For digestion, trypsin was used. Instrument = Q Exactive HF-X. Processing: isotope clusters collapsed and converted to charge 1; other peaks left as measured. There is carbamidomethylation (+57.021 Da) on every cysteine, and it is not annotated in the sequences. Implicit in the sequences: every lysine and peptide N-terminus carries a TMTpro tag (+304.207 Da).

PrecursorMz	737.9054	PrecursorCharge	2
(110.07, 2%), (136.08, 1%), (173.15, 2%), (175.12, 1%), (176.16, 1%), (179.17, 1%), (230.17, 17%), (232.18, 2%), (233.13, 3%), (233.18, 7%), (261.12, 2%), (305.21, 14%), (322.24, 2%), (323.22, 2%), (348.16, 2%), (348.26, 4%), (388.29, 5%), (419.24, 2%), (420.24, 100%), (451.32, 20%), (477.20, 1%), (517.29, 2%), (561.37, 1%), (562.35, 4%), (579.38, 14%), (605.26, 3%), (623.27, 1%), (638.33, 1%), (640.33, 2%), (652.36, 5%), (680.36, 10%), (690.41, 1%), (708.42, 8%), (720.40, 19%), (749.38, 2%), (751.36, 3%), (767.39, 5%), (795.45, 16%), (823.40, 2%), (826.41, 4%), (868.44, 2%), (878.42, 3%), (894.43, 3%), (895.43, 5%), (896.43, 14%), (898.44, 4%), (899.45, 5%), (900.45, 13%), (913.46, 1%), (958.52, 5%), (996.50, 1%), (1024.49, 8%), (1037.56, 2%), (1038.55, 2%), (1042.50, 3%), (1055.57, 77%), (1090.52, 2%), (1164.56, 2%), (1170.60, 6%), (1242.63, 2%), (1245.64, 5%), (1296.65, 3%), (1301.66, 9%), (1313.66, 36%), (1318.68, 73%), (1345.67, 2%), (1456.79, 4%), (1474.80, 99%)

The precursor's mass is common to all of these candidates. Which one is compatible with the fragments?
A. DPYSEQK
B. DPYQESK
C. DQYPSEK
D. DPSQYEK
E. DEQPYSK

Answer A: DPYSEQK. Matched b and y ion counts: 12 for A, 8 for B, 5 for C, 7 for D and 4 for E.

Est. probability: 0.99
Fragment assignments:
m/z 136.08: Y immonium
m/z 233.13: internal-PY-CO
m/z 261.12: internal-PY
m/z 305.21: cleaved tag
m/z 348.16: internal-PYS
m/z 420.24: b1
m/z 451.32: y1
m/z 477.20: internal-PYSE
m/z 517.29: b2
m/z 561.37: y2-H2O
m/z 562.35: y2-NH3
m/z 579.38: y2
m/z 605.26: internal-PYSEQ
m/z 652.36: a3
m/z 680.36: b3
m/z 690.41: y3-H2O
m/z 708.42: y3
m/z 749.38: b4-H2O
m/z 767.39: b4
m/z 795.45: y4
m/z 868.44: a5
m/z 878.42: b5-H2O
m/z 896.43: b5
m/z 958.52: y5
m/z 996.50: a6
m/z 1024.49: b6
m/z 1037.56: y6-H2O
m/z 1038.55: y6-NH3
m/z 1055.57: y6
m/z 1474.80: precursor